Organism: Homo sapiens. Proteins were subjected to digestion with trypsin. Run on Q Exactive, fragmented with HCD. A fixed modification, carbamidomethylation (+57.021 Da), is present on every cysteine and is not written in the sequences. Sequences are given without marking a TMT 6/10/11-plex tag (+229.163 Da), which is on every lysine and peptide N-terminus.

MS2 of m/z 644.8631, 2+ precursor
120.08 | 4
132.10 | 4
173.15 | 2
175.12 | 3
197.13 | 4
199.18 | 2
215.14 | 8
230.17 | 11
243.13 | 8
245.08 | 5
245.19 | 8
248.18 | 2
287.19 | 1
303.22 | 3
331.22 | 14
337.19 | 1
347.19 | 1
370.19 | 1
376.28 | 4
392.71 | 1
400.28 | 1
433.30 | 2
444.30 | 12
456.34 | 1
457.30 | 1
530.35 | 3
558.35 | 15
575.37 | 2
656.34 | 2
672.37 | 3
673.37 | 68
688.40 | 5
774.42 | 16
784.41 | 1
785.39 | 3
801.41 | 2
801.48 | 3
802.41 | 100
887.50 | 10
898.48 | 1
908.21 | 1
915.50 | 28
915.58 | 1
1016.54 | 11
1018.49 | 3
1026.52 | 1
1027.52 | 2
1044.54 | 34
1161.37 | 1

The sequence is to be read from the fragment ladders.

Given a precursor m/z of 644.8631 and a charge of 2+, the neutral mass equals 1287.712 Da.

Beginning at a proton (1.007), read the b ions from the N-terminus:
b1 331.22: +330.21 = T with the terminal +229.16
b2 444.30: +113.08 = L/I
b3 558.35: +114.05 = N
b4 673.37: +115.02 = D
b5 802.41: +129.04 = E
b6 915.50: +113.09 = L/I
b7 1044.54: +129.04 = E
Whole peptide (MH+, less water) minus the last b ion: 226.17 = a mass that would fit L/I + L/I

What the steps support is TLNDELE[226.17]; they leave the rest open. Each L may be isoleucine.

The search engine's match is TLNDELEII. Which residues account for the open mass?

The gap of 226.17 is II, calculated 226.168.
Peptide mass: 1287.712 Da (calculated).

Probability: 0.99
Matched peaks: 802.41 is b5, 673.37 is b4, 1044.54 is b7, 915.50 is b6, 774.42 is a5, 558.35 is b3, 331.22 is b1, 444.30 is b2, 1016.54 is a7, 230.17 is whole tag, 887.50 is a6, 215.14 is internal EL-CO, 243.13 is internal EL, 245.19 is y2, 245.08 is internal DE, 132.10 is y1, 303.22 is a1, 785.39 is b5-NH3, 530.35 is a3, 656.34 is b4-NH3, 1027.52 is b7-NH3, 1026.52 is b7-H2O, 898.48 is b6-NH3, 784.41 is b5-H2O